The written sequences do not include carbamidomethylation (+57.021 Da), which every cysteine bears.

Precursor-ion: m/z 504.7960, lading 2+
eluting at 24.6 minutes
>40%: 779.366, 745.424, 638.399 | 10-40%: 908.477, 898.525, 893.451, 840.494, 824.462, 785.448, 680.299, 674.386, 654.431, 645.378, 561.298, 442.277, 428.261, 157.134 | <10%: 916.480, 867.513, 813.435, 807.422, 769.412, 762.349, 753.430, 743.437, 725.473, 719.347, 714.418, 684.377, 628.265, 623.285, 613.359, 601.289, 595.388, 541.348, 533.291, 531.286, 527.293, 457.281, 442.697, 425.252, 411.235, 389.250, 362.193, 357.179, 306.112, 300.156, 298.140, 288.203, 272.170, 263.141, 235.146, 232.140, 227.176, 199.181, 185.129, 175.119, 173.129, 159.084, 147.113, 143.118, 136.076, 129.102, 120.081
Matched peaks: 175.119 (y1 +R) | 428.261 (y4 +PGV) | 541.348 (y5 +L) | 638.399 (y6 +P) | 753.430 (y7 +D) | 824.462 (y8 +A) | 185.129 (b2 +AL) | 411.235 (y4-NH3) | 157.134 (a2) | 300.156 (internal LAD)
Candidate peptides:
* ALADPLPGVR (0.99)
Bonds covered: 6 of 9
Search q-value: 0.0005
Precursor neutral mass: 1007.577 Da
Order not fixed by the main ion series: A1-L2, P7-V9

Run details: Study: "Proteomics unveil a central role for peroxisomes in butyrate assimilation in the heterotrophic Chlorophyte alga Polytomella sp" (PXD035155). Derived from Polytomella sp. SAG 198.80. Protease used: trypsin. Spectra from Q Exactive HF.